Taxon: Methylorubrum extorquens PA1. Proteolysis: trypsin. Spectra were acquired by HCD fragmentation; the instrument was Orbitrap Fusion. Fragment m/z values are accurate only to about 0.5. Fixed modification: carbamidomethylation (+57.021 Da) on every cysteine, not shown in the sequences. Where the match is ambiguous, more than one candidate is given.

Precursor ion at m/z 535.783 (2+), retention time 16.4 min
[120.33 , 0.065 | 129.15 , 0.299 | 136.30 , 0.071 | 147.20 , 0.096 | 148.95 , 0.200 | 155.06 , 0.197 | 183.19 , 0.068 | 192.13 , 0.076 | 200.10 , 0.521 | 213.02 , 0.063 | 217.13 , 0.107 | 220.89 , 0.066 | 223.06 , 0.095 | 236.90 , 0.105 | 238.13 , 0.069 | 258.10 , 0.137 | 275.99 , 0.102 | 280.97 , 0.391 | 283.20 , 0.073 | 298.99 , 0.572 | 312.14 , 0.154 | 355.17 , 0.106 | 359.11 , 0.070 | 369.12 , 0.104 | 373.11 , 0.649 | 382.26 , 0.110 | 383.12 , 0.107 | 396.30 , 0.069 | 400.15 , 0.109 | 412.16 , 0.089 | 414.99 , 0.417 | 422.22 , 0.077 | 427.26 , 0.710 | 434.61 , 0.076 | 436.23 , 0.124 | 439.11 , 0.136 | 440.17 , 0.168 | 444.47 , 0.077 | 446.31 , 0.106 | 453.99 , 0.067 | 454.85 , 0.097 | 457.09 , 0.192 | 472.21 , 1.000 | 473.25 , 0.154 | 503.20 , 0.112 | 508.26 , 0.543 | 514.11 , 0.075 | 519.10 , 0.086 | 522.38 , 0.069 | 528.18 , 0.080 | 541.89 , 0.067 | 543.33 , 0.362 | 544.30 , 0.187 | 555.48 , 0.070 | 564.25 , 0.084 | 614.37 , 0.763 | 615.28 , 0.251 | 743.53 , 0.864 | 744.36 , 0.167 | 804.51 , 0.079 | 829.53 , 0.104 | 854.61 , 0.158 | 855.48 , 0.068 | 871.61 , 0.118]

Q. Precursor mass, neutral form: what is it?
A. From (m/z − 1.00728) × 2 we get 1069.551 Da.

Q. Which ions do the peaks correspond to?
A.
y2 +TR 275.99
y4 +PV 472.21
y5 +A 543.33
y6 +A 614.37
y7 +E 743.53
y8 +Q 871.61
y8++ 436.23
b2 +GA 129.15
b3 +A 200.10
b5 +QE 457.09
b6 +A 528.18
y2-H2O 258.10
b5-H2O 439.11
b5-NH3 440.17
y4 isotope 473.25
y6 isotope 615.28
y7 isotope 744.36

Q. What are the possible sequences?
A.
- GAAQEAAPVTR (99%)